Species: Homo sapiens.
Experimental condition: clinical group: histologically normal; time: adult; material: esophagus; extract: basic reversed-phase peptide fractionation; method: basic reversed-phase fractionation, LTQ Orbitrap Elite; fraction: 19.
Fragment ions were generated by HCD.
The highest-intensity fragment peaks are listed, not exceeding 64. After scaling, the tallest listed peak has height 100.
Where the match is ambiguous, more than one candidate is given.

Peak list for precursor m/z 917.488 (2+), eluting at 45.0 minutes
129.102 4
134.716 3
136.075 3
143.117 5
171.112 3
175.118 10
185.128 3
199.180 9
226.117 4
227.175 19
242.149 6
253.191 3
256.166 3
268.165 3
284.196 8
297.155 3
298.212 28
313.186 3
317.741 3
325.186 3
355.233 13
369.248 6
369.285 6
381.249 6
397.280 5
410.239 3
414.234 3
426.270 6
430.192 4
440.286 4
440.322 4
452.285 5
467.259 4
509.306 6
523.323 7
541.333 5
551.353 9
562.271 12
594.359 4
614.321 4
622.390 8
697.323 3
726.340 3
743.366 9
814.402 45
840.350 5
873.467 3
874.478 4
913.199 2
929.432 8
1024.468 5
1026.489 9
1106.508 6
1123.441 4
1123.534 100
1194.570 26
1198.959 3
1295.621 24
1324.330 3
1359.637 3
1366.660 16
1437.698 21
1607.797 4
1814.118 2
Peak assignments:
743.366  y6
814.402  y7
929.432  y8
1026.489  y9
1123.534  y10
562.271  y10++
1194.570  y11
1295.621  y12
1366.660  y13
1437.698  y14
1607.797  y16
227.175  b2
298.212  b3
397.280  b4
726.340  y6-NH3
1106.508  y10-NH3
622.390  b7-H2O
199.180  a2
369.285  a4
143.117  internal-AV-CO
171.112  internal-AV
185.128  internal-LA
242.149  internal-AVA
284.196  internal-LAV
313.186  internal-AVAA
355.233  internal-LAVA
Sequence: LLAVAATAPPDAPNREEV
P(correct): 0.99
Other candidates: n/a
Modifications: none
Chemical formula: C80H132N22O27
Calculated mass: 1832.9632 Da
Source protein: Vinculin (VCL, P18206)
Taxon: Homo sapiens
Neutral mass: 1832.961 Da
Residues the ladder does not order: P13-V18